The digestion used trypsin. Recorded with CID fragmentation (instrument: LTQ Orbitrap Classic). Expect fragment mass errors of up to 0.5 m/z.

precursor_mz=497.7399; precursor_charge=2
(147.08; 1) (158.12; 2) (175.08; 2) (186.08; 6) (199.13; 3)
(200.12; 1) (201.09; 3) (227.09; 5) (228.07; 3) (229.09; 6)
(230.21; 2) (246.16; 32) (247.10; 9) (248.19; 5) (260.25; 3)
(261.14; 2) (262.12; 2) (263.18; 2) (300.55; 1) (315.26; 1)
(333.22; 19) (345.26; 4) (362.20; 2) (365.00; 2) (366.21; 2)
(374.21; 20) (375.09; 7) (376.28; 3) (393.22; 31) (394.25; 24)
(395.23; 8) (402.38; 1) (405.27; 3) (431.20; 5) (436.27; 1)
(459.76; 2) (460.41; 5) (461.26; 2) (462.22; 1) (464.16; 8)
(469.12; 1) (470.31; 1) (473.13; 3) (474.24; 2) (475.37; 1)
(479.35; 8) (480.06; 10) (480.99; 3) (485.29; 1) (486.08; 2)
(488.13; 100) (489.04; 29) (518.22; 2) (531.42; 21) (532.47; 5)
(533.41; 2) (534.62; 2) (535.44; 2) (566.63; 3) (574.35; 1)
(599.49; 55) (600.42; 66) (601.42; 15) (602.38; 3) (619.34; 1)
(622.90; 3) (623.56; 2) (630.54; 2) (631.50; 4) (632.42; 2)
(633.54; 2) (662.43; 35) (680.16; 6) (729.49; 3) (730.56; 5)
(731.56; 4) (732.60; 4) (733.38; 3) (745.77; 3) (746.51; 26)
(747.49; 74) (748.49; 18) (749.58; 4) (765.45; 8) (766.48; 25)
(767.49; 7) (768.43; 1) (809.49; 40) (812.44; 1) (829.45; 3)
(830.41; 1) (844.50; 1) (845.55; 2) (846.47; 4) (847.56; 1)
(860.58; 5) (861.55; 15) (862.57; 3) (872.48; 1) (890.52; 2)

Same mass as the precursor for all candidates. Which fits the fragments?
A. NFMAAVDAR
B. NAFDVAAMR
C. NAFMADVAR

It is C, NAFMADVAR. b and y ions with a match: 12 for A, 6 for B and 14 for C.

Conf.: confident, 99%
Peaks accounted for: {"b2": 186.08, "y2": 246.16, "b3": 333.22, "y3": 345.26, "y7^2": 405.27, "y4": 460.41, "y4+i": 461.26, "y5": 531.42, "y5+i": 532.47, "y6": 662.43, "y7": 809.49}